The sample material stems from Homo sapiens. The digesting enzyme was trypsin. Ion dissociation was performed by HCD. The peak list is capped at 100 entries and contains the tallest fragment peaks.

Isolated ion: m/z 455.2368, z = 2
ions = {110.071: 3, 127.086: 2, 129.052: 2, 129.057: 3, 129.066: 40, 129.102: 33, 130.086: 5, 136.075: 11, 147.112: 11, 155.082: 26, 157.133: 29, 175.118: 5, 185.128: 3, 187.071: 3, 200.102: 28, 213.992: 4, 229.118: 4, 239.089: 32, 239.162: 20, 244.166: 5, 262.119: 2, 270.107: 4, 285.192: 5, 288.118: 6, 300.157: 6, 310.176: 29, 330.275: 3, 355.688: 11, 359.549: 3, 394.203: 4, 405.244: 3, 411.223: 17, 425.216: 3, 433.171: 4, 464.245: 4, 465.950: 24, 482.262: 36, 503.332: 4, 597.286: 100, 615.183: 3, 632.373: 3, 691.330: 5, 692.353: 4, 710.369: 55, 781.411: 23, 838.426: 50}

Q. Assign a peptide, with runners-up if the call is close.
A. AGAIN(+0.98)ATYK
Match probability: 0.99

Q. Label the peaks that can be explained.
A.
mz,ion
597.286,y5
710.369,y6
838.426,y8
129.066,b2
482.262,y4
129.102,y1-H2O
157.133,internal AI-CO
310.176,y2
200.102,b3
781.411,y7
411.223,y3
136.075,Y immonium
355.688,y6 2+
147.112,y1
288.118,internal N(+0.98)AT
300.157,internal AIN(+0.98)
130.086,y1-NH3
464.245,y4-H2O
692.353,y6-H2O
229.118,internal IN(+0.98)
270.107,internal N(+0.98)AT-H2O
185.128,internal AI
187.071,internal N(+0.98)A

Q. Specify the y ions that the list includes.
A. y1, y2, y3, y4, y5, y6, y7 and y8.

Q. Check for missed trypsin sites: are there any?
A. None.

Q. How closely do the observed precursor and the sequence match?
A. The calculated m/z equals 455.2375; accordingly, the error equals -1.4 ppm.

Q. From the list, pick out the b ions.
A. b2 and b3.